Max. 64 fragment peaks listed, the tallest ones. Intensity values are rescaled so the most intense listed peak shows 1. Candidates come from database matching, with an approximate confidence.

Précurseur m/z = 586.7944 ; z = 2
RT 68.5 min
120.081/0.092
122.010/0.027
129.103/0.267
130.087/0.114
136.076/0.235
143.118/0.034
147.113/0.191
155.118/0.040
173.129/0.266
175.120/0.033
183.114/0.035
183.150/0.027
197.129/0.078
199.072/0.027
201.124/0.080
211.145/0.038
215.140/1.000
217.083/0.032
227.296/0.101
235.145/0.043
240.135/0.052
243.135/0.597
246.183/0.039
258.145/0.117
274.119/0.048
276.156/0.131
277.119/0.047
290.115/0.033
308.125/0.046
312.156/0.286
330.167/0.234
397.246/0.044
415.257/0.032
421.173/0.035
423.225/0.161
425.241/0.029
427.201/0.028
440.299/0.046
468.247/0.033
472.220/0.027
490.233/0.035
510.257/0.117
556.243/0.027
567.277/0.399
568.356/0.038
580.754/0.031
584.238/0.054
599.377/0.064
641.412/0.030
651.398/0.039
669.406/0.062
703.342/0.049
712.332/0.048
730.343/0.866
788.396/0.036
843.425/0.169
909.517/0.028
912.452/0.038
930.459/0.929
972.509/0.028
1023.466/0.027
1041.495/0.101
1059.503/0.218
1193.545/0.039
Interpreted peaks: y1 +K = 147.113; y2 +E = 276.156; y3 +F = 423.225; y4 +S = 510.257; y5 +G = 567.277; y6 +Y = 730.343; y7 +I = 843.425; y8 +S = 930.459; y9 +E = 1059.503; b2 +LE = 243.135; b3 +S = 330.167; y1-H2O = 129.103; y1-NH3 = 130.087; y2-H2O = 258.145; y6-H2O = 712.332; y8-H2O = 912.452; y9-H2O = 1041.495; b3-H2O = 312.156; b4-H2O = 425.241; a2 = 215.140; int. SI-CO = 173.129; int. SI-H2O = 183.114; int. ES-H2O = 199.072; int. SI = 201.124; int. ES = 217.083; int. FE = 277.119; int. YGS-H2O = 290.115; int. YGS = 308.125; int. GSFE = 421.173; imm F = 120.081; imm Y = 136.076
Rank 1: LESIYGSFEK
Conf.: 0.99
Modified residues: none; Explained intensity: 84%; Cleavages seen: 9 of 9; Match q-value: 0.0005; Precursor neutral mass: 1171.574 Da; Stretches of unproven order: none

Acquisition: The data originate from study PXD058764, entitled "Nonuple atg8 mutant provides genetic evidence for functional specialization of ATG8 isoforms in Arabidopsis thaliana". Species of origin: Arabidopsis thaliana. Conditions of this sample: strain: Col-0; material: seedlings, 7-day-old; extract: streptavidin pull-down of biotinylated proteins, on-bead trypsin digest. The digestion used trypsin. MS instrument: Orbitrap Exploris 480 | fragmentation: HCD.